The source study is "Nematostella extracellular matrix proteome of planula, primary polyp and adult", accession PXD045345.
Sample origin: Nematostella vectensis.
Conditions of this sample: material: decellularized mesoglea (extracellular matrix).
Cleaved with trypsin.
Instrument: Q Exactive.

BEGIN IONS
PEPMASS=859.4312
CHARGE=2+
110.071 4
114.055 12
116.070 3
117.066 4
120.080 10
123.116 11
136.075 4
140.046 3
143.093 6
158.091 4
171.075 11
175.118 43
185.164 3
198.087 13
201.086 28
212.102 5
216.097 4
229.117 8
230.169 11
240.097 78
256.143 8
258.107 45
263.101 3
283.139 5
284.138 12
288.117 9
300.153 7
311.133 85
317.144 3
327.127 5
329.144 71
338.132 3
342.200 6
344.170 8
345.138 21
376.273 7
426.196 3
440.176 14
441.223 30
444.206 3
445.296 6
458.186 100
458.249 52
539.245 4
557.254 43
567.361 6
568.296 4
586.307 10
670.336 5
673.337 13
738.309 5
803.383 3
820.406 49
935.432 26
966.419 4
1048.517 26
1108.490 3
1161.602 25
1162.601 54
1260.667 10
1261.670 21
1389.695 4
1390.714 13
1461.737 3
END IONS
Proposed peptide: [+42.0106]-AGSAEVILDFSQPWR (99%)
Mods: acetylation on the N-terminus
Chemical formula: C78H116N20O24
Matched intensity: 82%
Cleavages seen: 13 of 14
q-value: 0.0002
Protein match: BTB domain-containing protein (NEMVEDRAFT_v1g202512, A7RUX6)
Taxon: Nematostella vectensis
Neutral mass: 1716.848 Da
Order not shown by the fragments: P13-W14
Assigned peaks: b1 at 114.06, Imm-F at 120.08, y1-NH3 at 158.09, b2 at 171.08, y1 at 175.12, int(SQ-H2O) at 198.09, int(AE) at 201.09, int(SQ) at 216.10, int(EV) at 229.12, b3-H2O at 240.10, int(PW-CO) at 256.14, b3 at 258.11, int(DF) at 263.10, int(PW) at 284.14, int(SAE) at 288.12, int(AEV) at 300.15, b4-H2O at 311.13, b4 at 329.14, int(EVI) at 342.20, y2-NH3 at 344.17, int(GSAE) at 345.14, b5-H2O at 440.18, y3-NH3 at 441.22, b5 at 458.19, y3 at 458.25, b6-H2O at 539.25, b6 at 557.25, y4-H2O at 568.30, y4 at 586.31, b7 at 670.34, y5 at 673.34, y6-NH3 at 803.38, y6 at 820.41, y7 at 935.43, y8 at 1048.52, y9 at 1161.60, y10 at 1260.67